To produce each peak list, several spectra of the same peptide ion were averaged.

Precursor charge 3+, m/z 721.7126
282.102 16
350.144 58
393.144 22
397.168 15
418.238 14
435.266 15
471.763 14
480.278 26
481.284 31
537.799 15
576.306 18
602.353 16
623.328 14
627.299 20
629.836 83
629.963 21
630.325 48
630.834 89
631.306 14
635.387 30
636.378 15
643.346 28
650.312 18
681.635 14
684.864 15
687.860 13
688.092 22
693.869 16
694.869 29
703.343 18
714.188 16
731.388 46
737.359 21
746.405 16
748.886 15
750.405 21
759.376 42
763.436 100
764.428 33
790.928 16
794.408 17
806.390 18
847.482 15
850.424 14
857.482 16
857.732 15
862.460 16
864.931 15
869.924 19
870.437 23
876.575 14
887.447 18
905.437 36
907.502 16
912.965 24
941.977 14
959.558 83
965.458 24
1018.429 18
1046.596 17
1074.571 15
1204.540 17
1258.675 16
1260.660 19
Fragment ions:
mz,ion
763.436,y6
959.558,y8
629.836,y11(2+)
350.144,b2
759.376,b7-18
905.437,b8
764.428,y6 iso1
635.387,y5
480.278,y8(2+)
887.447,b8-18
1204.540,b11
693.869,y12(2+)
746.405,y6-17
907.502,y17(2+)
1258.675,y11
537.799,y9(2+)
748.886,y14-18(2+)
435.266,y3
1074.571,y9
684.864,y12-18(2+)
397.168,int(PSDP)
471.763,y8-17(2+)
631.306,b5-18
418.238,y3-17
Best candidate: YWLSVGAQPSDPVQSILFR
Confidence: 90%
Modified residues: none
Molecular formula: C101H151N25O28
Calculated monoisotopic mass: 2162.1160 Da
Explained intensity: 46%

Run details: The sample material stems from Zea mays. Precursor fragmentation: CID.